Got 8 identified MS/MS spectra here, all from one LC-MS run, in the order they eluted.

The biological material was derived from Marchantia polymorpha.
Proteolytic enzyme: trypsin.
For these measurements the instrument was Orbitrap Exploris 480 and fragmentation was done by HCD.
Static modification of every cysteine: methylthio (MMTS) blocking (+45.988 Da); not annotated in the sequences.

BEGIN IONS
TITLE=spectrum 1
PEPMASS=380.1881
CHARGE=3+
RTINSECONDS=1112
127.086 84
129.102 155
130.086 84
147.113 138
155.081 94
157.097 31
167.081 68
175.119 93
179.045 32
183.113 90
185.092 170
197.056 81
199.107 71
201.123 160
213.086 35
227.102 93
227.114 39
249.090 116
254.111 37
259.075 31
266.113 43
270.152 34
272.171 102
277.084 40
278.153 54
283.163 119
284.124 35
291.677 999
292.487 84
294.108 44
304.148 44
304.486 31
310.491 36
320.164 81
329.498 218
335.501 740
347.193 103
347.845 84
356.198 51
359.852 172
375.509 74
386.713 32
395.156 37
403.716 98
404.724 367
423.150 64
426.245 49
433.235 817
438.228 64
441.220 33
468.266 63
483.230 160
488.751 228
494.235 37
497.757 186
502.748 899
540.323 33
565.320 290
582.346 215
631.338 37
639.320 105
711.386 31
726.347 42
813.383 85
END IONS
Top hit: EVPSSPTHER
Confidence: 90%
Modifications: none; Formula: C47H75N15O18; Source protein: Uncharacterized protein (MARPO_0081s0068, A0A2R6WKH0); Precursor neutral mass: 1137.542 Da
Assigned peaks: y1+ (175.12); y3+ (441.22); y5+ (639.32); y5++ (320.16); y6+ (726.35); y7+ (813.38); y8+++ (304.15); a2+ (201.12)

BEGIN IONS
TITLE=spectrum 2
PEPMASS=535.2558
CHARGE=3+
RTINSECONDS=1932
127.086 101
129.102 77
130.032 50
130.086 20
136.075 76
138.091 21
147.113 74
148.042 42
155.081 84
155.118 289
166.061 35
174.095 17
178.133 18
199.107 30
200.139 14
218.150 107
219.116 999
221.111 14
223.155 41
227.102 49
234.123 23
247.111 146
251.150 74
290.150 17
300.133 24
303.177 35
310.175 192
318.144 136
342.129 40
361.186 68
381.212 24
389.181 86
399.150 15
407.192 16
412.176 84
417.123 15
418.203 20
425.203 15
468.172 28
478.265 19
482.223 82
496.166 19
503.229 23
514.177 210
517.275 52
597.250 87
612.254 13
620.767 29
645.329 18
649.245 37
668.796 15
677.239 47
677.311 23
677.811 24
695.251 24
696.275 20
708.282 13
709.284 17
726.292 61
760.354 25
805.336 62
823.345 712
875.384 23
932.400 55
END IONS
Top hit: LHIGGNHDDQVDAGR
Confidence: 90%
Modifications: none; Formula: C65H102N24O24; Source protein: EDR1/CTR1/ARMC3-like peptidase-like domain-containing protein (AXG93_1865s1260, A0A176WG91); Precursor neutral mass: 1602.746 Da
Assigned peaks: y3+ (303.18); y4+ (418.20); y5+ (517.28); y6+ (645.33); y7+ (760.35); y8+ (875.38); y12++ (620.77); y13++ (677.31); b2+ (251.15); y12-NH3++ (612.25); y13-NH3++ (668.80); b13-H2O++ (677.81); a2+ (223.16)
Apparently also in the isolation window: M[Oxidation]VPEDGDYK [z=2] - y1+ (147.11); b2+ (247.11); y2+ (310.18); y3+ (425.20); y4+ (482.22); y5+ (597.25); y6+ (726.29); y7+ (823.35)

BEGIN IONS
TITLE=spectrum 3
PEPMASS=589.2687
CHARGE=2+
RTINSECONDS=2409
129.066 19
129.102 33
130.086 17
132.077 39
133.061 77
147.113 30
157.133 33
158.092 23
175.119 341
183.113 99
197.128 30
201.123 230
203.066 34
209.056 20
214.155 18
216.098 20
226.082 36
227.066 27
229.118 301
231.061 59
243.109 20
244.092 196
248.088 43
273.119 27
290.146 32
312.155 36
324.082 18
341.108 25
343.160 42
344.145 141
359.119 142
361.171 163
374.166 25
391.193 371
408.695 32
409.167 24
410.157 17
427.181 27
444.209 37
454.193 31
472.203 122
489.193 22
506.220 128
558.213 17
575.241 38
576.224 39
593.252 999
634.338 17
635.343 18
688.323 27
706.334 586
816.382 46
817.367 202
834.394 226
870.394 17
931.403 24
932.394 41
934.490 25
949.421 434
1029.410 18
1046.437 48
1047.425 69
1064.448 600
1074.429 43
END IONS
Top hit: IDDQISDTDR
Confidence: 99%
Modifications: none; Formula: C46H76N14O22; Source protein: Lipoxygenase (AXG93_4776s1140, A0A176VTJ9); Precursor neutral mass: 1176.523 Da
Assigned peaks: y1+ (175.12); y2+ (290.15); y3+ (391.19); y4+ (506.22); y5+ (593.25); y6+ (706.33); y7+ (834.39); y8+ (949.42); y9+ (1064.45); b2+ (229.12); b3+ (344.15); b4+ (472.20); y1-NH3+ (158.09); y2-NH3+ (273.12); y3-NH3+ (374.17); y4-NH3+ (489.19); y5-H2O+ (575.24); y5-NH3+ (576.22); y6-H2O+ (688.32); y7-H2O+ (816.38); y7-NH3+ (817.37); y7-H2O++ (408.70); y8-H2O+ (931.40); y8-NH3+ (932.39); y9-H2O+ (1046.44); y9-NH3+ (1047.43); b4-H2O+ (454.19); a2+ (201.12); a4+ (444.21); int SD (203.07); int DQ-CO (216.10); int DD (231.06); int DQ (244.09); int DDQ (359.12)

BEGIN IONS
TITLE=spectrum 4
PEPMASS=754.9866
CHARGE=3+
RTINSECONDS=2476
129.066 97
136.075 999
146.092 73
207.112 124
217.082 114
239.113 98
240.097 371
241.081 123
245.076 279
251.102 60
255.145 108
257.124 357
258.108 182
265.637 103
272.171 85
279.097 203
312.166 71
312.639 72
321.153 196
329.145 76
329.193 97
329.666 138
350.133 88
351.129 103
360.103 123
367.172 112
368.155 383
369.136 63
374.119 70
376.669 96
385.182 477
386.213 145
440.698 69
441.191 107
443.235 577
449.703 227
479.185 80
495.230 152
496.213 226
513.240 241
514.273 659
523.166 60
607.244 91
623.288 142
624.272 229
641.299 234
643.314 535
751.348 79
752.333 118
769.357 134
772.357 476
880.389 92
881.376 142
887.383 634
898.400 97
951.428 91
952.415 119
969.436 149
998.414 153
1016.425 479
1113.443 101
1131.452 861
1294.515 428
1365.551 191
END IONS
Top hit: QQQQQQEAYDEDEEAGGGPR
Confidence: 99%
Modifications: none; Formula: C90H135N29O40; Source protein: Uncharacterized protein (Mp_5g00390, A0AAF6BDF6); Precursor neutral mass: 2261.938 Da
Assigned peaks: y2+ (272.17); y3+ (329.19); y4+ (386.21); y5+ (443.24); y6+ (514.27); y7+ (643.31); y8+ (772.36); y9+ (887.38); y10+ (1016.43); y11+ (1131.45); y12+ (1294.52); y13+ (1365.55); b2+ (257.12); b3+ (385.18); b4+ (513.24); b5+ (641.30); b6+ (769.36); b7+ (898.40); b8+ (969.44); y2-NH3+ (255.15); y3-NH3+ (312.17); y10-H2O+ (998.41); y11-H2O+ (1113.44); b2-H2O+ (239.11); b2-NH3+ (240.10); b3-H2O+ (367.17); b3-NH3+ (368.16); b4-H2O+ (495.23); b4-NH3+ (496.21); b5-H2O+ (623.29); b5-NH3+ (624.27); b6-H2O+ (751.35); b6-NH3+ (752.33); b7-H2O+ (880.39); b7-NH3+ (881.38); b8-H2O+ (951.43); b8-NH3+ (952.42); int AG (129.07); int DE-CO (217.08); int DE (245.08); int YD-CO (251.10); int QE (258.11); int YD (279.10); int QEA (329.15); int AYD (350.13); int DED (360.10); int EDE (374.12); int YDED (523.17); imm. Y (136.08)

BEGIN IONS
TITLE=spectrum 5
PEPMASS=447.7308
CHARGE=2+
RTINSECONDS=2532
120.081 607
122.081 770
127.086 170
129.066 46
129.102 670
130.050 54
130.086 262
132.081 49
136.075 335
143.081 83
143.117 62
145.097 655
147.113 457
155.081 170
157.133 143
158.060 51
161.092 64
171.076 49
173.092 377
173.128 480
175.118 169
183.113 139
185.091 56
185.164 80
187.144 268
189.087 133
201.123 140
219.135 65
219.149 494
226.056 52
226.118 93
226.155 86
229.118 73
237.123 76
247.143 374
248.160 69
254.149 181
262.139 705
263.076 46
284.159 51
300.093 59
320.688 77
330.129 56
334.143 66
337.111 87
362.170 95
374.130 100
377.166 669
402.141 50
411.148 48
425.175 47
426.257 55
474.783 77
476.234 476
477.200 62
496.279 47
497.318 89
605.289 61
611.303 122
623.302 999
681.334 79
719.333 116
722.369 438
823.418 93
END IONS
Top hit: ATVFVDDK
Confidence: 99%
Modifications: none; Formula: C40H63N9O14; Source protein: COP1-interacting protein 7 (AXG93_3544s1010, A0A176VPS5); Precursor neutral mass: 893.447 Da
Assigned peaks: y1+ (147.11); y2+ (262.14); y3+ (377.17); y4+ (476.23); y5+ (623.30); y6+ (722.37); y7+ (823.42); b2+ (173.09); y1-H2O+ (129.10); y1-NH3+ (130.09); y5-H2O+ (605.29); b2-H2O+ (155.08); b3-H2O+ (254.15); a2+ (145.10); int TV-CO (173.13); int TV-H2O (183.11); int TV (201.12); int VF-CO (219.15); int VF (247.14); int VDD (330.13); int FVD (362.17); int FVDD (477.20); imm. F (120.08)

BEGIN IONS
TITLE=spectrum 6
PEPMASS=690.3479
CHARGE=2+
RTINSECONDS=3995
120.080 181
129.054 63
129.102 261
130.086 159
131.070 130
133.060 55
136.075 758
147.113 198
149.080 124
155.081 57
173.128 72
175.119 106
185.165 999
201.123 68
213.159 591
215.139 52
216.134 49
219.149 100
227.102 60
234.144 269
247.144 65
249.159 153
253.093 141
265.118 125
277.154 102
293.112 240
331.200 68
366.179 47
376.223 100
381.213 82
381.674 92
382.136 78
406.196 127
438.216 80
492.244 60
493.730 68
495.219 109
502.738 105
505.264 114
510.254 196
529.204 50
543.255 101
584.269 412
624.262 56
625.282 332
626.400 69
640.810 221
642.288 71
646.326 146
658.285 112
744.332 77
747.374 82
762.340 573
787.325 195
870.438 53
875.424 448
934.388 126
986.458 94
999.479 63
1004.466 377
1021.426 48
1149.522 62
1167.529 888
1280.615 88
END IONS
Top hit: VLYELHDEFSK
Confidence: 90%
Modifications: none; Formula: C64H94N14O20; Precursor neutral mass: 1378.681 Da
Assigned peaks: y1+ (147.11); y2+ (234.14); y3+ (381.21); y4+ (510.25); y5+ (625.28); y6+ (762.34); y6++ (381.67); y7+ (875.42); y7++ (438.22); y8+ (1004.47); y8++ (502.74); y9+ (1167.53); y9++ (584.27); y10+ (1280.62); y10++ (640.81); b2+ (213.16); b3+ (376.22); b4+ (505.26); b7+ (870.44); b8+ (999.48); y1-H2O+ (129.10); y1-NH3+ (130.09); y2-H2O+ (216.13); y4-H2O+ (492.24); y6-H2O+ (744.33); y8-H2O+ (986.46); y8-H2O++ (493.73); y9-H2O+ (1149.52); a2+ (185.17); int LY-CO (249.16); int HD (253.09); int YE-CO (265.12); int LY (277.15); int YE (293.11); int LHD (366.18); int HDE (382.14); int LYE (406.20); int ELHD (495.22); int HDEF (529.20); int YELH (543.26); imm. F (120.08); imm. Y (136.08)

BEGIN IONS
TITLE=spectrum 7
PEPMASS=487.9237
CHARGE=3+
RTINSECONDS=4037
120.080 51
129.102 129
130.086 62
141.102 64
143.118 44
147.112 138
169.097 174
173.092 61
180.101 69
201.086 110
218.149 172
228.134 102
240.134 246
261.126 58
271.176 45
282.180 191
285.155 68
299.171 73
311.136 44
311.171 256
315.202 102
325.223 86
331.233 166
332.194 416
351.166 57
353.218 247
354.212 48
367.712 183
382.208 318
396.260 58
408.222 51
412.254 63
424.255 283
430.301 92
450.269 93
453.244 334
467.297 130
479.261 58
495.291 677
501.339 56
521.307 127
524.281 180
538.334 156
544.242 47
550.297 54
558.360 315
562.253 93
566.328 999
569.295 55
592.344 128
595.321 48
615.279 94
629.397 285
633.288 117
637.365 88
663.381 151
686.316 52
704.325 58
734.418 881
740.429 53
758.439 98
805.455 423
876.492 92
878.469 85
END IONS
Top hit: LM[Oxidation]TEAAAEAGAVLAK
Confidence: 99%
Modifications: oxidation on M2; Formula: C62H108N16O22S; Precursor neutral mass: 1460.749 Da
Assigned peaks: y1+ (147.11); y2+ (218.15); y3+ (331.23); y4+ (430.30); y5+ (501.34); y6+ (558.36); y7+ (629.40); y7++ (315.20); y8+ (758.44); b2+ (261.13); b5+ (562.25); b6+ (633.29); b7+ (704.33); y1-H2O+ (129.10); y1-NH3+ (130.09); y8-H2O+ (740.43); b5-H2O+ (544.24); b6-CH4SO+ (569.30); b6-H2O+ (615.28); b7-H2O+ (686.32); int GAV (228.13); int AGAV (299.17)

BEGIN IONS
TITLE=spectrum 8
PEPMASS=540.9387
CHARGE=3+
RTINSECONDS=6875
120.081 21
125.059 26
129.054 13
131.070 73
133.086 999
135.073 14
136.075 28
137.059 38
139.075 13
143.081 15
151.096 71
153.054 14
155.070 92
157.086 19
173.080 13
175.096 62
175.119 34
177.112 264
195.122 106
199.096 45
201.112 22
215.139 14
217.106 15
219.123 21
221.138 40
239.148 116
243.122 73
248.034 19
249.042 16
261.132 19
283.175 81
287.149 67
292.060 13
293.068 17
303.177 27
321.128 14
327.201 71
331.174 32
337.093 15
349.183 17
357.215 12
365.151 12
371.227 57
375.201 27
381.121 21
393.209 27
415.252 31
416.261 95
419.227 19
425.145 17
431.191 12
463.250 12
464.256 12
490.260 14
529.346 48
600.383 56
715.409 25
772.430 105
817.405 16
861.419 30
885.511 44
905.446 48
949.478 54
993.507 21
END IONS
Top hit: AALTCTELGDAILQR
Confidence: 90%
Modifications: only the fixed ones; Formula: C67H117N19O23S2; Source protein: WD repeat-containing protein 74 (AXG93_1842s1160, A0A176WGD3); Precursor neutral mass: 1619.794 Da
Assigned peaks: y1+ (175.12); y2+ (303.18); y3+ (416.26); y4+ (529.35); y5+ (600.38); y6+ (715.41); y7+ (772.43); y8+ (885.51); b2+ (143.08); b4+ (357.22)